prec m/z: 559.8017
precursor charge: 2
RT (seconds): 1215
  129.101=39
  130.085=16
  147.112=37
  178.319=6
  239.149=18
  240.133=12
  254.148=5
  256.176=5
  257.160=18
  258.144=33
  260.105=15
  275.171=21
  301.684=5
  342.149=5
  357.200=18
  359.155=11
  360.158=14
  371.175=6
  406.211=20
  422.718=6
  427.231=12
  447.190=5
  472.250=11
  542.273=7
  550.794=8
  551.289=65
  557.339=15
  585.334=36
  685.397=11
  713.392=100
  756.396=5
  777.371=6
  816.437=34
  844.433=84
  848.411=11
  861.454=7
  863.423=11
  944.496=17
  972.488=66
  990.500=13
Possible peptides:
  VRESIQMQK 0.99
Molecular formula: C46H83N15O15S; Error: -2.3 ppm; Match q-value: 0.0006
Annotation:
* 147.112 = y1
* 275.171 = y2
* 406.211 = y3
* 863.423 = y7
* 256.176 = b2
* 472.250 = b4
* 585.334 = b5
* 713.392 = b6
* 357.200 = b6^2+
* 844.433 = b7
* 422.718 = b7^2+
* 972.488 = b8
* 129.101 = y1-H2O
* 130.085 = y1-NH3
* 257.160 = y2-H2O
* 258.144 = y2-NH3
* 239.149 = b2-NH3
* 557.339 = a5
* 685.397 = a6
* 816.437 = a7
* 944.496 = a8
* 550.794 = precursor-H2O^2+
* 551.289 = precursor-NH3^2+
* 260.105 = int(QM)

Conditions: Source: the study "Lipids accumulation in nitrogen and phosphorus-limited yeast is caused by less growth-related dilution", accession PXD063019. The study covers Yarrowia lipolytica and Rhodotorula toruloides. Sample conditions: strain: IFO0880; material: cells; method: label-free data-dependent acquisition, Orbitrap Fusion Lumos. Proteolysis was carried out with trypsin. Note that fragmentation was by HCD.